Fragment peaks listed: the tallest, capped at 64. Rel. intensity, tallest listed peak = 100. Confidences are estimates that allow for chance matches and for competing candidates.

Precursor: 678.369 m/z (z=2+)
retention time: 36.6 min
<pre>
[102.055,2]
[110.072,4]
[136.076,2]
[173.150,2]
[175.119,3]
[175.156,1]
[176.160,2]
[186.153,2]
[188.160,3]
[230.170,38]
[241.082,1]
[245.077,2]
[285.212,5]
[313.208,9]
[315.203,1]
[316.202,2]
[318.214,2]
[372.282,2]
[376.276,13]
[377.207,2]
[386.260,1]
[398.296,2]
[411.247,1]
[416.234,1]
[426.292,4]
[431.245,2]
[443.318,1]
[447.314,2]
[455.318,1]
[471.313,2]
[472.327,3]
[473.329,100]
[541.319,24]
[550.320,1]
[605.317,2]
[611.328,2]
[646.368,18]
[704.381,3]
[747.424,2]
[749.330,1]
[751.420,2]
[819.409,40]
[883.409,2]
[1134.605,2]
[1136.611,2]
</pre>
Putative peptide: [TMT6plex]-M[Oxidation]LDYDPK[TMT6plex], 98%
Formula: C55[13C]8H100N10[15N]2O18S; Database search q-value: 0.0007; Source protein: Dual specificity tyrosine-phosphorylation-regulated kinase 1A (Dyrk1a, Q61214); Location: 459-465; Species: Mus musculus
Matched peaks: 473.329 is y2+, 819.409 is b5-CH4SO+, 230.170 is tag ion, 541.319 is b3-CH4SO+, 646.368 is precursor-CH4SO++, 376.276 is y1+, 426.292 is b2-CH4SO+, 704.381 is b4-CH4SO+, 377.207 is b1+, 751.420 is y4+, 883.409 is b5+, 136.076 is Imm-Y, 605.317 is b3+, 455.318 is y2-H2O+

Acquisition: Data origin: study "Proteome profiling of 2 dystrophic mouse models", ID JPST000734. Sample organism: Mus musculus. Conditions of this sample: strain: C57BL/6 background; material: tibialis anterior muscle; health: mixed: healthy and Duchenne muscular dystrophy models; time: 16 weeks of age; multiplexed genotypes: wild type, mdx, mdx52 (3 mice each); fraction: IEF fraction 35. Digested with trypsin. The instrument was Q Exactive, and the fragmentation method was HCD.